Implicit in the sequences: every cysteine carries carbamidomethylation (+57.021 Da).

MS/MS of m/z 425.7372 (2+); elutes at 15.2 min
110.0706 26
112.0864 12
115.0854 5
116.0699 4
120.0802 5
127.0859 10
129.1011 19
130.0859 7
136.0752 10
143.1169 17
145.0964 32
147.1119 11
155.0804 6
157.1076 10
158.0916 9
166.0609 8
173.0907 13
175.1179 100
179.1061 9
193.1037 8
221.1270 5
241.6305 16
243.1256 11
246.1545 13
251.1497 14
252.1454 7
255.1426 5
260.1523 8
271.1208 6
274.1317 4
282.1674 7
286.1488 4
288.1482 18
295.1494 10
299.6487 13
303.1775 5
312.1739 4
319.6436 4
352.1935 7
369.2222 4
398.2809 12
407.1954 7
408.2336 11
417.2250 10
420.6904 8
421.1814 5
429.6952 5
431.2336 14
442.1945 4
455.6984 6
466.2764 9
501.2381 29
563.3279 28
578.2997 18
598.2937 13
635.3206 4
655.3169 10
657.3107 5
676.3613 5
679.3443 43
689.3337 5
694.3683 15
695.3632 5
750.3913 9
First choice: RMPPPPR
Match probability: 99%
Modified residues: none
Elemental formula: C37H63N13O8S
Matched intensity: 35%
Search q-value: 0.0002
Protein match: Serine/arginine repetitive matrix protein 1 (SRRM1, Q8IYB3)
Location: 331-337
Measured neutral mass: 849.460 Da
Stretches of unproven order: none
Explained peaks:
ion	m/z
y1	175.1179
y3	369.2222
y4	466.2764
y5	563.3279
y5²⁺	282.1674
y6	694.3683
b2	288.1482
b4²⁺	241.6305
b6	676.3613
y1-H2O	157.1076
y1-NH3	158.0916
y2-NH3	255.1426
y3-NH3	352.1935
b2-NH3	271.1208
a2	260.1523
p-NH3²⁺	417.2250
imm R-NH3	112.0864

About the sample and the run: Organism: Homo sapiens. Sample details: strain: A549; material: cell lysate immunoprecipitate; genotype: FGFR3 overexpression; extract: anti-FLAG immunoprecipitation. Proteolysis: trypsin. MS2 spectra: HCD, acquired on Orbitrap Exploris 480.